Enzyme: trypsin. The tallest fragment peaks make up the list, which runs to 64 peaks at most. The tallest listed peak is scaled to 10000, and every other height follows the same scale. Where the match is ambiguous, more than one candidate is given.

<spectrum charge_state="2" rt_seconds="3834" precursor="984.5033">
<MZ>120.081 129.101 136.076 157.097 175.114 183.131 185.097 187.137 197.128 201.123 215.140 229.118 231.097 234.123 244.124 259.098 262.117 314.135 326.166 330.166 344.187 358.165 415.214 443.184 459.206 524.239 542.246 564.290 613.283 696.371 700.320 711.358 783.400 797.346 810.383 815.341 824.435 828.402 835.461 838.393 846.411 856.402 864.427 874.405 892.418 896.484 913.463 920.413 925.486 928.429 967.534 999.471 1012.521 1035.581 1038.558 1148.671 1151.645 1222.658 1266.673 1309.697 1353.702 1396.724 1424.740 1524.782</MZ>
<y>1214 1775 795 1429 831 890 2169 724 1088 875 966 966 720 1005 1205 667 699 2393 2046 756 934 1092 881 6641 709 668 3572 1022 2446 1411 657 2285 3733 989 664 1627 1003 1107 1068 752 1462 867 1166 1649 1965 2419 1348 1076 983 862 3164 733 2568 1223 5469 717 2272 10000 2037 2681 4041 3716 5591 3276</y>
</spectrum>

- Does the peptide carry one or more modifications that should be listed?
  No modification to report.

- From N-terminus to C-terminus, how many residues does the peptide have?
  The peptide is 18 residues long.

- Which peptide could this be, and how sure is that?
  ITEVESSPISTIFGGQFR (high)

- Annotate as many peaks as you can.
  120.081 → Imm-F
197.128 → b2-H2O
215.140 → b2
262.117 → internal FGG
326.166 → b3-H2O
330.166 → internal TEV
344.187 → b3
459.206 → internal TEVE
564.290 → y5
711.358 → y6
824.435 → y7
925.486 → y8
1012.521 → y9
1222.658 → y11
1309.697 → y12
1396.724 → y13

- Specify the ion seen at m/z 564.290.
  The ion y5 gives the peak at m/z 564.290; it corresponds to the last 5 residues (GGQFR), charge 1+.